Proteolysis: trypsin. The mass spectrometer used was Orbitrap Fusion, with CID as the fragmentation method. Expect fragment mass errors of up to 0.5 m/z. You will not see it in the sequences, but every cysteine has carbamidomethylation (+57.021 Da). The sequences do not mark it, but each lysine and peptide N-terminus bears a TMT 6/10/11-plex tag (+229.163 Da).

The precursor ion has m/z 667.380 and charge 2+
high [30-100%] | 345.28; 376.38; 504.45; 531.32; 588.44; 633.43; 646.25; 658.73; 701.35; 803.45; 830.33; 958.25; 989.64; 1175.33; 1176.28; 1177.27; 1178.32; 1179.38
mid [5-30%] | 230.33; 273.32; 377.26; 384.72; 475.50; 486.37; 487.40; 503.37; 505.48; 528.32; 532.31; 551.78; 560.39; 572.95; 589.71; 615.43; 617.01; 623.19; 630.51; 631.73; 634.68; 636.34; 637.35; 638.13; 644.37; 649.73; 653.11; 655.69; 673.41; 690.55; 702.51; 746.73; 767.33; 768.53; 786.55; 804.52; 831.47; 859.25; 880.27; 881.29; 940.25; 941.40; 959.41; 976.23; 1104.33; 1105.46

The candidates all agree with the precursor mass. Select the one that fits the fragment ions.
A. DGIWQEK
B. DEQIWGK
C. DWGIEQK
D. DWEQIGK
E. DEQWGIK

Candidate C, DWGIEQK.

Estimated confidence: almost certain, 99%
Fragment ions: 345.28 is b1, 376.38 is y1, 377.26 is y1 iso1, 486.37 is y2-18 or y6-18(2+), 487.40 is y2-17, 503.37 is a2, 504.45 is y2, 505.48 is y2 iso1, 531.32 is b2, 532.31 is b2 iso1, 560.39 is a3, 588.44 is b3, 615.43 is y3-18, 633.43 is y3, 658.73 is p-18(2+), 701.35 is b4, 702.51 is b4 iso1, 746.73 is y4, 786.55 is y5-17, 803.45 is y5, 804.52 is y5 iso1, 830.33 is b5, 831.47 is b5 iso1, 989.64 is y6